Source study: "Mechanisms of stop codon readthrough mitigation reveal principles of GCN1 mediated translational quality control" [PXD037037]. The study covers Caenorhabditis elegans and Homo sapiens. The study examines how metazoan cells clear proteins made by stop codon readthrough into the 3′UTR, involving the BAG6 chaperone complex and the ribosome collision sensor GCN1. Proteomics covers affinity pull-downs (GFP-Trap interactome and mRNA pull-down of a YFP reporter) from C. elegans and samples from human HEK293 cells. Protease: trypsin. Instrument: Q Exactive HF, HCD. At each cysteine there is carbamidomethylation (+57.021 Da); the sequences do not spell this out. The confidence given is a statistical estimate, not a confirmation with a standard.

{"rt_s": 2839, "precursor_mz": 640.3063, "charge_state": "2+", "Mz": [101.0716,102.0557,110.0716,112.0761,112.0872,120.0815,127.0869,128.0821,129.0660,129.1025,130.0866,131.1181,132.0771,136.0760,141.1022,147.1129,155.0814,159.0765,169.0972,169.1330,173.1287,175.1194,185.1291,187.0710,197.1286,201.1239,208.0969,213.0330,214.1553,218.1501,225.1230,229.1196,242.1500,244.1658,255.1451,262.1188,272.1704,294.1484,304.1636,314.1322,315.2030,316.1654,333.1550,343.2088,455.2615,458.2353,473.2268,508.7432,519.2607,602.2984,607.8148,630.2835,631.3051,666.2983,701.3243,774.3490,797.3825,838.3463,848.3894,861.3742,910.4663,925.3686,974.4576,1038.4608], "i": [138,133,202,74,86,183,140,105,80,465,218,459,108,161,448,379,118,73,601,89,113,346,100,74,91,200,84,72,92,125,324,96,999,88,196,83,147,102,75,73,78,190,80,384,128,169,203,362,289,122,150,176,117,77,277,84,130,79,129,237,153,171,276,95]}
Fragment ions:
101.0716: immonium Q
129.1025: y1-H2O
130.0866: y1-NH3
147.1129: y1
214.1553: a2
225.1230: b2-NH3
242.1500: b2
294.1484: y2
455.2615: y5-CH4SO
519.2607: y5
602.2984: y6-CH4SO
631.3051: prec-H2O++
666.2983: y6
774.3490: y8-CH4SO
838.3463: y8
861.3742: y9-CH4SO
925.3686: y9
974.4576: y10-CH4SO
1038.4608: y10
Candidate peptides:
* LQISGDM[Oxidation]PGAM[Oxidation]K | almost certain
Elemental formula: C52H90N14O19S2 | Share of listed intensity explained: 37% | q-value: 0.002 | From protein: Hydroxysteroid dehydrogenase-like protein 2 (dhs-6, Q09979) | Protein positions: 394-405 | Protein's organism: Caenorhabditis elegans | Order not shown by the fragments: L1-Q2, G5-D6, P8-A10